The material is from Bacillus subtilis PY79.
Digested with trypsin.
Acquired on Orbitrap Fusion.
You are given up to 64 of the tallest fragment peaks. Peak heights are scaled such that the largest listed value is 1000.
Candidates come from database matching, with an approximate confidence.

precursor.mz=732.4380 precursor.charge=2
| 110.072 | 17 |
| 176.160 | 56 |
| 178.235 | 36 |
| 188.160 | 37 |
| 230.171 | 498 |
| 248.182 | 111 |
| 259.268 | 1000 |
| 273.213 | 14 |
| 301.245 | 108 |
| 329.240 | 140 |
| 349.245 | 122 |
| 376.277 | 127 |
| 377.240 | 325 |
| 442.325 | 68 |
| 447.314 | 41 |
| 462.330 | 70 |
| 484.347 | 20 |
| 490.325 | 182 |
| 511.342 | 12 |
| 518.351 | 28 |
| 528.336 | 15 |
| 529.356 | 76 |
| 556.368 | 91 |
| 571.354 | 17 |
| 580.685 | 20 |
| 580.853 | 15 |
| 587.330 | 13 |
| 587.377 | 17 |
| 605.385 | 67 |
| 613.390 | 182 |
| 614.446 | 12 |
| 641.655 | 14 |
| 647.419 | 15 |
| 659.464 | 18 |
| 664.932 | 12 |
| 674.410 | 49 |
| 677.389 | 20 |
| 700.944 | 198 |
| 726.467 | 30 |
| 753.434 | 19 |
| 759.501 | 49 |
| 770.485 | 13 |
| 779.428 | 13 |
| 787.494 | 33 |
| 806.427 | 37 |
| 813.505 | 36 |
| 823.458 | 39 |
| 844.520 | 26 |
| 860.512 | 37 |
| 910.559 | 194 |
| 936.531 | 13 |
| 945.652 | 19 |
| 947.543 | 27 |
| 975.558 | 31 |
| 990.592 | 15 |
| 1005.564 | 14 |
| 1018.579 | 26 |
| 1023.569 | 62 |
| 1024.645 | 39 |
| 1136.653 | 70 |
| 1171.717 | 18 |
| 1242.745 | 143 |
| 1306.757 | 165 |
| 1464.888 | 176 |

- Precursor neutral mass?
  Evaluating 2 × (m/z − 1.00728) gives 1462.861 Da.

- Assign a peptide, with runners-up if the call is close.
  (tmt)-FLPSIGPM(ox)K(tmt) (99%)

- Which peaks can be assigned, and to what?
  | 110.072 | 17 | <unknown>
| 176.160 | 56 | <unknown>
| 178.235 | 36 | <unknown>
| 188.160 | 37 | <unknown>
| 230.171 | 498 | <intact tag>
| 248.182 | 111 | <unknown>
| 259.268 | 1000 | <unknown>
| 273.213 | 14 | <unknown>
| 301.245 | 108 | <unknown>
| 329.240 | 140 | <unknown>
| 349.245 | 122 | <a1>
| 376.277 | 127 | <y1>
| 377.240 | 325 | <b1>
| 442.325 | 68 | <unknown>
| 447.314 | 41 | <unknown>
| 462.330 | 70 | <a2>
| 484.347 | 20 | <unknown>
| 490.325 | 182 | <b2>
| 511.342 | 12 | <unknown>
| 518.351 | 28 | <unknown>
| 528.336 | 15 | <unknown>
| 529.356 | 76 | <unknown>
| 556.368 | 91 | <y3-64>
| 571.354 | 17 | <unknown>
| 580.685 | 20 | <unknown>
| 580.853 | 15 | <unknown>
| 587.330 | 13 | <unknown>
| 587.377 | 17 | <b3>
| 605.385 | 67 | <unknown>
| 613.390 | 182 | <y4-64>
| 614.446 | 12 | <unknown>
| 641.655 | 14 | <unknown>
| 647.419 | 15 | <unknown>
| 659.464 | 18 | <unknown>
| 664.932 | 12 | <unknown>
| 674.410 | 49 | <b4>
| 677.389 | 20 | <y4>
| 700.944 | 198 | <unknown>
| 726.467 | 30 | <unknown>
| 753.434 | 19 | <unknown>
| 759.501 | 49 | <a5>
| 770.485 | 13 | <unknown>
| 779.428 | 13 | <unknown>
| 787.494 | 33 | <b5>
| 806.427 | 37 | <unknown>
| 813.505 | 36 | <y6-64>
| 823.458 | 39 | <unknown>
| 844.520 | 26 | <b6>
| 860.512 | 37 | <unknown>
| 910.559 | 194 | <y7-64>
| 936.531 | 13 | <unknown>
| 945.652 | 19 | <unknown>
| 947.543 | 27 | <unknown>
| 975.558 | 31 | <unknown>
| 990.592 | 15 | <unknown>
| 1005.564 | 14 | <unknown>
| 1018.579 | 26 | <unknown>
| 1023.569 | 62 | <unknown>
| 1024.645 | 39 | <unknown>
| 1136.653 | 70 | <unknown>
| 1171.717 | 18 | <unknown>
| 1242.745 | 143 | <unknown>
| 1306.757 | 165 | <unknown>
| 1464.888 | 176 | <unknown>

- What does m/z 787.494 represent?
  m/z: 787.494 | Ion: b5 | Description: the first 5 residues (FLPSI), charge 1+